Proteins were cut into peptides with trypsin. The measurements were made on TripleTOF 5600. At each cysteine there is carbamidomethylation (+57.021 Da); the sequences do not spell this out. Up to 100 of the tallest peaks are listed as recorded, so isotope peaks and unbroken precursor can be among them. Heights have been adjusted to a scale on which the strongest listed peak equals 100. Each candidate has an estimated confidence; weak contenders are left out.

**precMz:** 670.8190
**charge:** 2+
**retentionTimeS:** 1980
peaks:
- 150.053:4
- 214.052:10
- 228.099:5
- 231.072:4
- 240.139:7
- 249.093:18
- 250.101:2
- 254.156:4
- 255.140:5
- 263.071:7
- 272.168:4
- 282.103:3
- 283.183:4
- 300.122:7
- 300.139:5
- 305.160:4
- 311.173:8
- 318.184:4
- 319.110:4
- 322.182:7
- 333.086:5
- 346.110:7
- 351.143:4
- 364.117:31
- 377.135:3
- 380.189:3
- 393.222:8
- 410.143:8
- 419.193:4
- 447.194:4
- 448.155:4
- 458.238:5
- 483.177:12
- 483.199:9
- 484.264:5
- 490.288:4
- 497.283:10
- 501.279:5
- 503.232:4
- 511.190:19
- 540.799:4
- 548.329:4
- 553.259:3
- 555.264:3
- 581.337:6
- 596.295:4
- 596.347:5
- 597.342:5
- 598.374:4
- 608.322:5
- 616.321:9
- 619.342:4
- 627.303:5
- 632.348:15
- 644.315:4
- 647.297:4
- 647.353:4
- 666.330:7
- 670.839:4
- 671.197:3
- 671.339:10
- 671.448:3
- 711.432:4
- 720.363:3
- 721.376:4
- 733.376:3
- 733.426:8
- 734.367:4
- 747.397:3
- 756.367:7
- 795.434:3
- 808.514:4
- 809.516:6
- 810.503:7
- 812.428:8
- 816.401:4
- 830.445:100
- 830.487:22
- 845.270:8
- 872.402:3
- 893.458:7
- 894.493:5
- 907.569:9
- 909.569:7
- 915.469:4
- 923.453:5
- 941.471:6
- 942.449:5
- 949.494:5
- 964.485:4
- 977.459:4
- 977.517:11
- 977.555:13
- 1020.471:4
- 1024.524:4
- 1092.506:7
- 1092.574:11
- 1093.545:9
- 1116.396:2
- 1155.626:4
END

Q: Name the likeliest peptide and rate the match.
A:
1. TM[+15.9949]DFPTPAAAFR - 0.99

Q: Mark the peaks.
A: 830.445 (y8+) | 364.117 (b3+) | 511.190 (b4+) | 249.093 (b2+) | 632.348 (y6+) | 977.517 (y9+) | 812.428 (y8-H2O+) | 393.222 (y3+) | 322.182 (y2+) | 346.110 (b3-H2O+) | 458.238 (PAAAF internal) | 305.160 (y2-NH3+)

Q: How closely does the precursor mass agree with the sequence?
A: Using the theoretical m/z of 670.8188, one obtains an error of +0.3 ppm.

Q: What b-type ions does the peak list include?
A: b2, b3 and b4.